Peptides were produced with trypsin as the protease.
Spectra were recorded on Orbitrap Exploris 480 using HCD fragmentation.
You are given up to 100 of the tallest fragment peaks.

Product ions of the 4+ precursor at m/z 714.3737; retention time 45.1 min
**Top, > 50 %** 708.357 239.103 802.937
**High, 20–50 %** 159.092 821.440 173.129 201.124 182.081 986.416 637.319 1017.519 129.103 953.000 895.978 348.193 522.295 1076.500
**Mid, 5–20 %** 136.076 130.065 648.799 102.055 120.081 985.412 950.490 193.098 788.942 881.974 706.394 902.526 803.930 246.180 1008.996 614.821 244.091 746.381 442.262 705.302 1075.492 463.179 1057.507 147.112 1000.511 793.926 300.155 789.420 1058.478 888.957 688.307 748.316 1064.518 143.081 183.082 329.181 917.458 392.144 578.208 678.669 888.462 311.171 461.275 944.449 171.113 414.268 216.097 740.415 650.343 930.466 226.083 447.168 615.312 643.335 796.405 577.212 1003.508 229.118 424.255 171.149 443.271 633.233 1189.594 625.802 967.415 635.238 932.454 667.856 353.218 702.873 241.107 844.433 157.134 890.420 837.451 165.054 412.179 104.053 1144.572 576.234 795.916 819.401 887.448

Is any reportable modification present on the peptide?
No, none.

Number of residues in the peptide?
25 amino acid residues.

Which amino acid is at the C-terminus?
Lysine, symbol K.

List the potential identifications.
SLFLKDDTGSIRGTLWNELADFEVK (99%)

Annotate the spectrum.
102.055 imm. E
120.081 imm. F
129.103 y(1)-H2O
147.112 y(1)
159.092 imm. W
173.129 a(2)
201.124 b(2)
216.097 internal NE-CO
226.083 internal NE-H2O
229.118 internal EV
244.091 internal NE
246.180 y(2)
300.155 internal LAD
348.193 b(3)
392.144 internal DFE
443.271 b(4)-H2O
461.275 b(4)
522.295 y(4)
625.802 y(10)^2
637.319 y(5)
678.669 b(18)^3
708.357 y(6)
746.381 b(14)^2
793.926 b(15)-H2O^2
802.937 b(15)^2
821.440 y(7)
887.448 b(16)-NH3^2
895.978 b(16)^2
950.490 y(8)
953.000 b(17)^2
1008.996 b(18)-NH3^2
1017.519 b(18)^2
1064.518 b(10)

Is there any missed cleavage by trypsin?
Missed cleavages: 2; C-terminal to K5 and R12.

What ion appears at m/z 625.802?
Peak at m/z 625.802, assigned y(10)^2: the last 10 residues (WNELADFEVK), charge 2+.

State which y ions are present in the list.
y1, y2, y4, y5, y6, y7, y8 and y10.

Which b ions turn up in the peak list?
b2, b3, b4, b10, b14, b15, b16, b17 and b18.